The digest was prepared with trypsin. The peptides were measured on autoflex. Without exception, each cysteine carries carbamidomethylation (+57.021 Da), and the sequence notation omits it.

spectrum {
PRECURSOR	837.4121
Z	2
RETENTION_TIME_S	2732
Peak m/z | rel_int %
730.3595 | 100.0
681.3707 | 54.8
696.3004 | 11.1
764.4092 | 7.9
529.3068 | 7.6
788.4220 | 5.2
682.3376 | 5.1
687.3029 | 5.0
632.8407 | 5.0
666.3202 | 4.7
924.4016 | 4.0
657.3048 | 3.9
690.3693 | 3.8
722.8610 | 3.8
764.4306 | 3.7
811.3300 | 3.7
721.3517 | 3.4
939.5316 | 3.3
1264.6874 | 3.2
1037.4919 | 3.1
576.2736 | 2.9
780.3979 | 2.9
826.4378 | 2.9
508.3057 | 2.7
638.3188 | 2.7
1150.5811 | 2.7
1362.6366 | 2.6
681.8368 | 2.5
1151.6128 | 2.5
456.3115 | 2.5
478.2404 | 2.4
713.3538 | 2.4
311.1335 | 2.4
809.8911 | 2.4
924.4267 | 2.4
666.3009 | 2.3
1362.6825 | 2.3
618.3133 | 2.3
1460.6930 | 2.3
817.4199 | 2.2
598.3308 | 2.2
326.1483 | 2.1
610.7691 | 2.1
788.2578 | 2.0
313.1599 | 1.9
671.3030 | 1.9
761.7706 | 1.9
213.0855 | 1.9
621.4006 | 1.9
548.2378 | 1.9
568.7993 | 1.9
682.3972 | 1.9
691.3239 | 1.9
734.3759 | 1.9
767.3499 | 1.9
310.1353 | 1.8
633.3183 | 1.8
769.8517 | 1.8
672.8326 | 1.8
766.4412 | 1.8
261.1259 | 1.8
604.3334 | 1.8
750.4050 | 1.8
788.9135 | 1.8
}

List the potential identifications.
* DVPPDILLDS(ph)PERK, 99%

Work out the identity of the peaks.
213.0855 is internal PD, 529.3068 is y4, 598.3308 is y5-H3PO4, 632.8407 is y11-H3PO4++, 633.3183 is y10++, 672.8326 is y11-H2O++, 681.3707 is y12-H3PO4++, 681.8368 is y11++, 696.3004 is y5, 713.3538 is y6-H3PO4, 721.3517 is y12-H2O++, 730.3595 is y12++, 750.4050 is b7, 788.4220 is precursor-H3PO4++, 811.3300 is y6, 826.4378 is y7-H3PO4, 924.4267 is y7, 939.5316 is y8-H3PO4, 1037.4919 is y8, 1150.5811 is y9, 1264.6874 is y11-H3PO4, 1362.6825 is y11